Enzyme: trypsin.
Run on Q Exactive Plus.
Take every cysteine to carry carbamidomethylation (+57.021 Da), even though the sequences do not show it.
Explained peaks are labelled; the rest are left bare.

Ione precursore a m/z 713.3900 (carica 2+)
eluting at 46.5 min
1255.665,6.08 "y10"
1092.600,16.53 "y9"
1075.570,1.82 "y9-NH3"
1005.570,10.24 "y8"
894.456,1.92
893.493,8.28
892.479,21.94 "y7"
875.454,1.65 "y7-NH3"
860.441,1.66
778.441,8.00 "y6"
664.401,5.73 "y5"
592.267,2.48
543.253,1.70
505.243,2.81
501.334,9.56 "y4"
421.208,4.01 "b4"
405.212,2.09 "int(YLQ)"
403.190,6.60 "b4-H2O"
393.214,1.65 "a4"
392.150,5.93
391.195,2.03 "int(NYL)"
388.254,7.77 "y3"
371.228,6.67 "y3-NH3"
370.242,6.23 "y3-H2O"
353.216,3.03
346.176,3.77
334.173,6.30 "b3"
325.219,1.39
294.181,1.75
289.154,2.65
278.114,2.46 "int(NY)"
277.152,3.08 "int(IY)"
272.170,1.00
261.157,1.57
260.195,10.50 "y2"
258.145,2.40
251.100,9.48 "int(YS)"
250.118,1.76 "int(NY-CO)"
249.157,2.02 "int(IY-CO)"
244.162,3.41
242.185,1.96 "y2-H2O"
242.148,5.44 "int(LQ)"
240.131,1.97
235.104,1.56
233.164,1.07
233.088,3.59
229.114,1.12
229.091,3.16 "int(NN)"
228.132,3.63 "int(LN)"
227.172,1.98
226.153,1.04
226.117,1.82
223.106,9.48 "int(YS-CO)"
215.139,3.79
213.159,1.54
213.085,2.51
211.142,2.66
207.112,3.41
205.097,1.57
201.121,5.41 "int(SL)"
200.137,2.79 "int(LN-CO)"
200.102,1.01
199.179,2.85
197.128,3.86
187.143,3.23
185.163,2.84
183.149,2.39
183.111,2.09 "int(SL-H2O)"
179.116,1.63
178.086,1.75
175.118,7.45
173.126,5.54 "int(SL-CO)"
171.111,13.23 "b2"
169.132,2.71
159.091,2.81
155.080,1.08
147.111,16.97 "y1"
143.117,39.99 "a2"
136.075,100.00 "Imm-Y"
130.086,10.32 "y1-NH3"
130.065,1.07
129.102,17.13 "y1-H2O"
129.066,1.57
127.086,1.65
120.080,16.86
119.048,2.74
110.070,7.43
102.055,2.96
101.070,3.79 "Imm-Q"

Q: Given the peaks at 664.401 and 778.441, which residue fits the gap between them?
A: The gap comes to 114.040. The residue that fits is asparagine (N), residue mass 114.043.

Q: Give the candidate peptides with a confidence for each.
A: GIYSLNNYLQIK 99%

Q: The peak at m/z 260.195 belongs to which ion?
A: The m/z 260.195 peak is y2, meaning the last 2 residues (IK), charge 1+.